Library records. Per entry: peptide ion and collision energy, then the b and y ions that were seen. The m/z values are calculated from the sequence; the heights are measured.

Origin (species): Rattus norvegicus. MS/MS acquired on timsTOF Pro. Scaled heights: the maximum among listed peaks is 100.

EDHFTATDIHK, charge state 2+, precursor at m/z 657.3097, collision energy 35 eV
284.172 59 y2
382.136 48 b3
397.256 7 y3
529.204 100 b4
684.367 45 y6
701.289 22 b6
785.415 18 y7
917.364 44 b8

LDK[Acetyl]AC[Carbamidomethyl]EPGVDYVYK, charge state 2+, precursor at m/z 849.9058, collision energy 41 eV
310.176 35 y2
399.224 71 b3
409.245 31 y3
470.261 42 b4
572.308 40 y4
630.292 53 b5
687.335 100 y5
759.334 55 b6
786.403 37 y6
843.425 34 y7
856.387 52 b7
913.408 32 b8
940.477 95 y8
1012.477 27 b9
1069.520 31 y9
1127.504 18 b10
1229.551 64 y10
1290.567 32 b11
1300.588 14 y11
1389.635 6 b12

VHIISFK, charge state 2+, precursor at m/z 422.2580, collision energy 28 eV
237.135 31 b2
294.181 25 y2
350.219 43 b3
381.213 63 y3
463.303 18 b4
494.297 72 y4
550.335 41 b5
607.381 100 y5
697.403 19 b6
744.440 29 y6

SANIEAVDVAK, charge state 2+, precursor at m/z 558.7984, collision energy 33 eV
273.119 50 b3
386.203 45 b4
432.245 34 y4
515.246 39 b5
531.314 50 y5
586.283 35 b6
602.351 100 y6
731.393 78 y7
800.378 22 b8
844.477 67 y8
899.447 13 b9
958.520 51 y9
970.484 30 b10

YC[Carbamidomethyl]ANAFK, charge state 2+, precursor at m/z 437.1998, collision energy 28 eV
294.181 71 y2
365.218 35 y3
479.261 90 y4
509.181 36 b4
550.298 53 y5
710.329 100 y6

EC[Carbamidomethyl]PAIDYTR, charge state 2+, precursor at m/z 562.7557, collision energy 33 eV
290.081 53 b2
387.133 26 b3
439.230 36 y3
554.257 26 y4
667.341 47 y5
686.281 11 b6
738.378 33 y6
835.431 100 y7

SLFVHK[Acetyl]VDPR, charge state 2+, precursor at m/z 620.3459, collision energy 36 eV
201.123 32 b2
272.172 100 y2
348.192 38 b3
387.199 29 y3
447.260 47 b4
486.267 34 y4
584.319 36 b5
656.373 26 y5
754.425 44 b6
793.432 34 y6
853.493 11 b7
892.500 20 y7
968.520 47 b8
1039.568 13 y8

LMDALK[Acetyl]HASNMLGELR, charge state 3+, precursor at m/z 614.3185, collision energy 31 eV
245.132 46 b2
288.203 54 y2
360.159 29 b3
417.246 31 y3
431.196 39 b4
461.744 28 b8^2
474.267 56 y4
544.280 44 b5
564.285 51 y10^2
587.351 66 y5
627.802 69 b11^2
649.338 43 y11^2
705.880 31 y12^2
714.385 27 b6
718.392 37 y6
741.398 49 y13^2
798.912 100 y14^2
832.435 25 y7
851.444 22 b7
864.432 38 y15^2
919.467 47 y8
990.504 14 y9
1009.514 29 b9
1127.563 15 y10
1297.668 17 y11